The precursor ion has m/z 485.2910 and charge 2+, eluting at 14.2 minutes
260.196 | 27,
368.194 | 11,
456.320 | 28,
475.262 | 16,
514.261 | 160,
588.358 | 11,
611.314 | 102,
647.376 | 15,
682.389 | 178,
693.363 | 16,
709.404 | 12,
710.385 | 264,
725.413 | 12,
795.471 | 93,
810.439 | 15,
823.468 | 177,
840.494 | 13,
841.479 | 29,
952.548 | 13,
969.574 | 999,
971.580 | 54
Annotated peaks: 260.196 [y2+ +LK], 456.320 [y4+ +PV], 514.261 [b4+], 611.314 [b5+ +P], 710.385 [b6+ +V], 823.468 [b7+ +L], 368.194 [b3-NH3+], 693.363 [b6-NH3+], 682.389 [a6+], 795.471 [a7+], 969.574 [precursor+]
Ranked matches: {"VREEPVLK": 0.98}
Elemental formula: C43H76N12O13 | Calculated mass: 968.5655 Da | Precursor error: +2.0 ppm | Intensity explained: 92% | Bonds covered: 4 of 7 | Order taken from the database: V1-E4

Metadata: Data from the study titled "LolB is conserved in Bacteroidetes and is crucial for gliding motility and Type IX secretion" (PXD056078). The sample under study is from Flavobacterium johnsoniae. The peptides result from digestion with trypsin. MS/MS acquired on timsTOF Pro.